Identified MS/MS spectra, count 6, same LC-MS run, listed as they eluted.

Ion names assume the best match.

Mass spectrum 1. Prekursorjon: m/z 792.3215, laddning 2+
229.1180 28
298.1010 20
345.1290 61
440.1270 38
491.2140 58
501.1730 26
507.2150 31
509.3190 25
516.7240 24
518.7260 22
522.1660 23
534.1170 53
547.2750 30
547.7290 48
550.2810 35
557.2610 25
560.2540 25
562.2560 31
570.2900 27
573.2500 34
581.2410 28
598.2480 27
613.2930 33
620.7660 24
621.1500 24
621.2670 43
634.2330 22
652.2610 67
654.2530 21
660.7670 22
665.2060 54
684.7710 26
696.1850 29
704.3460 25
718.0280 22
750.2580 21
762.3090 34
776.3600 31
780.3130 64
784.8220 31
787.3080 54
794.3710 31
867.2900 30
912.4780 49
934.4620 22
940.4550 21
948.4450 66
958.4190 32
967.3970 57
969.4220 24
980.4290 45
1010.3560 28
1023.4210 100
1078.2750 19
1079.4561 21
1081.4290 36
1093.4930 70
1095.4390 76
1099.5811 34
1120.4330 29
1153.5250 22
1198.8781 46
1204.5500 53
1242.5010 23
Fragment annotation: 229.1180 b2+, 507.2150 b4+, 967.3970 b8+, 980.4290 y7+, 1095.4390 b9+, 1242.5010 b10+
Leading candidate: VEYDPDTM[Oxidation]QFHW 0.90
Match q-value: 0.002 | Source protein: Chromodomain-helicase-DNA-binding protein 8 (CHD8, Q9HCK8) | Organism: Homo sapiens | Observed mass: 1582.628 Da

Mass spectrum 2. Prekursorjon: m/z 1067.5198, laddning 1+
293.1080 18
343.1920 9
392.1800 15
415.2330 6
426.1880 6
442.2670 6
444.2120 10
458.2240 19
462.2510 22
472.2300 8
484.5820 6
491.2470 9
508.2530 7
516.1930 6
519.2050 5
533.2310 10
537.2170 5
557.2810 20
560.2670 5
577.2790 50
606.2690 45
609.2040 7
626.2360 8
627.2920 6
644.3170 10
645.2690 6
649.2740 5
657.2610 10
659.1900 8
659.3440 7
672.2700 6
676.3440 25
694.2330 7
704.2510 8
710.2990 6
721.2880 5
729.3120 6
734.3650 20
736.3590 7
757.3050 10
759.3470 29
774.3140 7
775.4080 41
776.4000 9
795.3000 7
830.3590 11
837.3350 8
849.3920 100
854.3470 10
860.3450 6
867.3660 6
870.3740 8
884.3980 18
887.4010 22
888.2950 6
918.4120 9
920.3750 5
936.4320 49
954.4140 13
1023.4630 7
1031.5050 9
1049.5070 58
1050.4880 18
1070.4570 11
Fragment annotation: 293.1080 b2+, 343.1920 int. VDK, 392.1800 b3+, 442.2670 int. VVDK, 458.2240 int. VDKD, 462.2510 y4+, 491.2470 b4+, 577.2790 y5+, 606.2690 b5+, 676.3440 y6+, 734.3650 b6+, 775.4080 y7+, 776.4000 y7+ iso1, 849.3920 b7+, 918.4120 b8-H2O+, 936.4320 b8+, 1049.5070 precursor-H2O+, 1050.4880 precursor-NH3+
Leading candidate: YEVVDKDSI 0.99
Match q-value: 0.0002 | Source protein: U5 small nuclear ribonucleoprotein 200 kDa helicase (SNRNP200, O75643) | Organism: Homo sapiens | Observed mass: 1066.513 Da
Another precursor seems to contribute: ITDLNSDQY, 1+, precursor 1068.48. Ions: 557.2810 b5+, 626.2360 y5+, 644.3170 b6+, 759.3470 b7+, 854.3470 y7+, 887.4010 b8+

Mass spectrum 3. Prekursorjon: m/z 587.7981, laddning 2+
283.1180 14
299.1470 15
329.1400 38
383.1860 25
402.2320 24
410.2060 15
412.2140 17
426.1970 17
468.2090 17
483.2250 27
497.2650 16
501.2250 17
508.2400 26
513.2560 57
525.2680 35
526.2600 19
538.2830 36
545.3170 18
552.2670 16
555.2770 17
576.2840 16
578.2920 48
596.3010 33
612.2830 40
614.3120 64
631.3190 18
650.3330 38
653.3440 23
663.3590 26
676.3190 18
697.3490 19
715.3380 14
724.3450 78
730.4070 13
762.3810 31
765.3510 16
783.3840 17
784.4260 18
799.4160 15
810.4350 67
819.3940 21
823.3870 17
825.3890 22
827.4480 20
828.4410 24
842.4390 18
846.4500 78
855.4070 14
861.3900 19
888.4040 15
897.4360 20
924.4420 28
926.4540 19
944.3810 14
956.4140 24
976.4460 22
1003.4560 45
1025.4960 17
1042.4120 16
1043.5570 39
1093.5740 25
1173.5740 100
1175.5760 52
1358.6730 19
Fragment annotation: 329.1400 b3+, 412.2140 int. QPVS, 426.1970 b4+, 497.2650 a5+, 508.2400 b5-NH3+, 513.2560 int. PVSQT, 525.2680 b5+, 612.2830 b6+, 614.3120 int. PVSQTT, 650.3330 y6+, 823.3870 b8-H2O+, 828.4410 y8-H2O+, 846.4500 y8+, 924.4420 b9-H2O+, 1025.4960 b10-H2O+
Leading candidate: AEQPVSQTTTL 0.90
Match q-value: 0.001 | Source protein: Prostacyclin synthase (PTGIS, Q16647) | Organism: Homo sapiens | Observed mass: 1173.582 Da

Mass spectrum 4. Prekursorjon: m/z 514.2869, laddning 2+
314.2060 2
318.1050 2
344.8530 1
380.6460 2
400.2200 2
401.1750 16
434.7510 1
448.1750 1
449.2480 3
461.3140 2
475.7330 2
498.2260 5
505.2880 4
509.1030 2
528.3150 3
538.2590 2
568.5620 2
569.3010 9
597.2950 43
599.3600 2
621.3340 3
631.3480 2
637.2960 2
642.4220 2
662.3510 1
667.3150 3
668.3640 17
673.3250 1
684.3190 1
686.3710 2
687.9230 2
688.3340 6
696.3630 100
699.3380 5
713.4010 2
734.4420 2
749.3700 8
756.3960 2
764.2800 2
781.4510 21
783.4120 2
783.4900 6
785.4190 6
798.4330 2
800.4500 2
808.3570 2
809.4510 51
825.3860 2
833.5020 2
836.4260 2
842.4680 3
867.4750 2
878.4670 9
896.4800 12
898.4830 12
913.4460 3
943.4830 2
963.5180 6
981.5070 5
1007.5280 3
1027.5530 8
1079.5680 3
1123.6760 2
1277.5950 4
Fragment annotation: 314.2060 y3-H2O+, 401.1750 b3+, 498.2260 b4+, 505.2880 precursor-H2O++, 569.3010 a5+, 597.2950 b5+, 668.3640 a6+, 696.3630 b6+, 781.4510 a7+, 809.4510 b7+, 878.4670 b8-H2O+, 896.4800 b8+
Leading candidate: REDPVVLSI 0.99
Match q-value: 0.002 | Source protein: Macrophage-stimulating protein receptor (MST1R, Q04912) | Organism: Homo sapiens | Observed mass: 1026.559 Da

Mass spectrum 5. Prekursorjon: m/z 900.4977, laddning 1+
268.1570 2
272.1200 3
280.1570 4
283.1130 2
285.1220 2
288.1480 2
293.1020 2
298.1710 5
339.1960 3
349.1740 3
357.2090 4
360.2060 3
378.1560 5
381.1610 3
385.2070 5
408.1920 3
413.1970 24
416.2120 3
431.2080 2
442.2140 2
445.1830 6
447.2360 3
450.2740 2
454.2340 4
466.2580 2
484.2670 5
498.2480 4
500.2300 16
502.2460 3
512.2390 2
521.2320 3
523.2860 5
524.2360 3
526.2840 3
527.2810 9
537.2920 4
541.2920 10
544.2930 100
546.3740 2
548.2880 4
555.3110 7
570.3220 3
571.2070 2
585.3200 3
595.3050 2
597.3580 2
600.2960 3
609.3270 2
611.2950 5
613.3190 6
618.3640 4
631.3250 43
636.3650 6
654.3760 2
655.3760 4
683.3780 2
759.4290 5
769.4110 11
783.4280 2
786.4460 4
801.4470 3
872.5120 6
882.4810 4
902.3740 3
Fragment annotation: 272.1200 int. SPS, 298.1710 int. PSL, 339.1960 b4-H2O+, 357.2090 b4+, 360.2060 y3+, 385.2070 int. SPSL, 413.1970 int. PSLD, 447.2360 y4+, 523.2860 b6-H2O+, 526.2840 y5-H2O+, 541.2920 b6+, 544.2930 y5+, 613.3190 y6-H2O+, 631.3250 y6+, 636.3650 b7-H2O+, 654.3760 b7+, 769.4110 b8+, 783.4280 y8-H2O+, 882.4810 precursor-H2O+
Leading candidate: VAVSPSLDL 0.99
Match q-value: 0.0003 | Source protein: Filamin-A (FLNA, P21333) | Organism: Homo sapiens | Observed mass: 899.490 Da

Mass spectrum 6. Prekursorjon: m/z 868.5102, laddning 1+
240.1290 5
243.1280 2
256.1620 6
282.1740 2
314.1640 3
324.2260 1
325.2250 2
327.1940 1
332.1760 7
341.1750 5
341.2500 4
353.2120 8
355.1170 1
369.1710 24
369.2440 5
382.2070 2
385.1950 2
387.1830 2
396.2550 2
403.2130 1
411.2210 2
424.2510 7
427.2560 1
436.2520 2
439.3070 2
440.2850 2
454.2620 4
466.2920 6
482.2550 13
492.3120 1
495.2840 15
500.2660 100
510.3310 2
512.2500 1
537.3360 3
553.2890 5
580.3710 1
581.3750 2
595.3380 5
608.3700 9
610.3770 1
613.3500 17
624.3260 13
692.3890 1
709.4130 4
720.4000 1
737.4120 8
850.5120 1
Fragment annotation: 240.1290 int. PAA, 243.1280 y2-H2O+, 256.1620 b3+, 282.1740 int. ALP, 314.1640 y3-H2O+, 332.1760 y3+, 341.2500 a4+, 353.2120 int. AALP, 369.1710 int. PAAE, 369.2440 b4+, 403.2130 y4+, 466.2920 b5+, 482.2550 y5-H2O+, 500.2660 y5+, 537.3360 b6+, 580.3710 a7+, 595.3380 y6-H2O+, 608.3700 b7+, 613.3500 y6+, 709.4130 a8+, 737.4120 b8+
Leading candidate: LAALPAAEL 0.99
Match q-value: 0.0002 | Source protein: F-box only protein 2 (FBXO2, Q9UK22) | Organism: Homo sapiens | Observed mass: 867.503 Da

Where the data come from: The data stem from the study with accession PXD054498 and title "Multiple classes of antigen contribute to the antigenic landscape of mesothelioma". Material from Homo sapiens was analysed. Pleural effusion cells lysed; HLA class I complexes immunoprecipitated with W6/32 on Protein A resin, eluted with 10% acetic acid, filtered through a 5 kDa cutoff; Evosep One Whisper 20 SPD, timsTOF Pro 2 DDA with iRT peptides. The sample: material: pleural effusion cells; clinical group: epithelioid malignant pleural mesothelioma; extract: HLA class I peptides (W6/32 immunoprecipitation). Protease treatment was omitted before the peptides were measured. The instrument in this experiment was Bruker Daltonics timsTOF series.